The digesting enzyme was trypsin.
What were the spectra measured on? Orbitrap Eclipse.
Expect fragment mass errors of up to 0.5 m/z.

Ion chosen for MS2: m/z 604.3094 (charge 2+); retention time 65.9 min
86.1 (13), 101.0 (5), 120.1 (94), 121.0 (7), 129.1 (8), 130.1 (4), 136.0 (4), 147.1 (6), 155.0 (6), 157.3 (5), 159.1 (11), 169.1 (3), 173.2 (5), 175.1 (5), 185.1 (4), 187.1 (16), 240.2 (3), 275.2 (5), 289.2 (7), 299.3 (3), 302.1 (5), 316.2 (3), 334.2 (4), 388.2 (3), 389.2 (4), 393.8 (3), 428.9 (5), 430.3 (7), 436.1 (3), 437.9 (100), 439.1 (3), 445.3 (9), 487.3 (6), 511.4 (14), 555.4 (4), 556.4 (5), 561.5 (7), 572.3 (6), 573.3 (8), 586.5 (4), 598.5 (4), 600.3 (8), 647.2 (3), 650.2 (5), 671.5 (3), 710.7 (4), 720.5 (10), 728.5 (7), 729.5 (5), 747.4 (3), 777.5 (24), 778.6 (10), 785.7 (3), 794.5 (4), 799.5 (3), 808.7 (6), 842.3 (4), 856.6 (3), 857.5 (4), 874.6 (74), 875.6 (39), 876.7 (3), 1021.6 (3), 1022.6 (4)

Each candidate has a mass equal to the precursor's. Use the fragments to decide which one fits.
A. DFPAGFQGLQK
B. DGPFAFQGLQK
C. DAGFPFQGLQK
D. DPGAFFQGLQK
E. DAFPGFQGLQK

Answer: E
Matches among the b and y ions: 8 for A, 7 for B, 9 for C, 6 for D and 14 for E.

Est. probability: 99%
Fragment assignments: 86.1 [imm. L/I] | 120.1 [imm. F] | 129.1 [y1-H2O] | 147.1 [y1] | 159.1 [a2] | 169.1 [b2-H2O] | 187.1 [b2] | 275.2 [y2] | 316.2 [b3-H2O] | 334.2 [b3] | 388.2 [y3] | 437.9 [y8(2+)] | 445.3 [y4] | 511.4 [y9(2+)] | 556.4 [y5-NH3] | 573.3 [y5] | 720.5 [y6] | 777.5 [y7] | 778.6 [y7 isotope] | 857.5 [y8-NH3] | 874.6 [y8] | 875.6 [y8 isotope] | 1021.6 [y9]